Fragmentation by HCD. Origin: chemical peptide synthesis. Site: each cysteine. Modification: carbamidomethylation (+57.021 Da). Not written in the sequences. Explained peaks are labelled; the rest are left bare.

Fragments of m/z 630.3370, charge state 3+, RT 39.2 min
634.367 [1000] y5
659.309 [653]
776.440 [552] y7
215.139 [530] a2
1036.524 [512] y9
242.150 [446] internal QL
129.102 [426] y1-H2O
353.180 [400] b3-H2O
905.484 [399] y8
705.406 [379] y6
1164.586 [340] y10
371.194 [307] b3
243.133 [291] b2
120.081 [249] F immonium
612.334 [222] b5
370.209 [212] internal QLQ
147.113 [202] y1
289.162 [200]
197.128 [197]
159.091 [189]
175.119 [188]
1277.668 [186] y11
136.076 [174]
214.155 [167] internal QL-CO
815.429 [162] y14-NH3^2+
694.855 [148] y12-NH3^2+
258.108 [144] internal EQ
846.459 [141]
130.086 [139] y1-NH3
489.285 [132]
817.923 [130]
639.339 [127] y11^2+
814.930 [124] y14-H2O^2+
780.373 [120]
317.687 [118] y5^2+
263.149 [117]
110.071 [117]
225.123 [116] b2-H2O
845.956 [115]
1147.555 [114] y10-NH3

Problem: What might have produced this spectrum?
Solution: IEQLQIQMEAAPFRSK (almost certain)

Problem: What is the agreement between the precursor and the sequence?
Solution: The deviation from the calculated m/z of 630.3365 is +0.8 ppm.

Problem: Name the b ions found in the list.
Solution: b2, b3 and b5.